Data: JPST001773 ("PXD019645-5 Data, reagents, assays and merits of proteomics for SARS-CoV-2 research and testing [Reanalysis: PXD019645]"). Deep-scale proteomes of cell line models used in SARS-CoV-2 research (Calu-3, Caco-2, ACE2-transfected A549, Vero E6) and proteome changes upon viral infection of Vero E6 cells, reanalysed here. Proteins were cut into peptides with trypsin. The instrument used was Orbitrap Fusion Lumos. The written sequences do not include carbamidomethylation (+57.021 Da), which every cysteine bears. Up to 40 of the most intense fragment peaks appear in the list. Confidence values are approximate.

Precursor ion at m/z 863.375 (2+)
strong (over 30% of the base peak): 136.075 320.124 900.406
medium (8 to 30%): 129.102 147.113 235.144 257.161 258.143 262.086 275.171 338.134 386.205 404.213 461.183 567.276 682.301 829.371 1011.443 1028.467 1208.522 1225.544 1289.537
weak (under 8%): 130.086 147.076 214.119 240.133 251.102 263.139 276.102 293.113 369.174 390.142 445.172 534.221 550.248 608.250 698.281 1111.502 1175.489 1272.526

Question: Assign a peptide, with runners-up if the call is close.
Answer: SSYVNM[+15.9949]QAFDYEQK
Match probability: 0.99

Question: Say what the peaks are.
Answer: 136.075: Y immonium; 320.124: b3-18; 900.406: y7; 829.371: y6; 567.276: y4; 682.301: y5; 1011.443: y8-17; 1225.544: y10-64; 338.134: b3; 258.143: y2-17; 1289.537: y10; 275.171: y2; 1028.467: y8; 235.144: internal YV-28; 147.113: y1; 461.183: internal NM[+15.9949]QA; 386.205: y3-18; 257.161: y2-18; 262.086: internal NM[+15.9949]; 129.102: y1-18; 404.213: y3; 1111.502: y9-64; 251.102: internal SY; 534.221: b5-17; 390.142: internal NM[+15.9949]Q; 263.139: internal YV; 214.119: internal VN; 147.076: a2; 698.281: b6; 550.248: y4-17; 293.113: internal YE; 276.102: internal M[+15.9949]Q; 1272.526: y10-17; 130.086: y1-17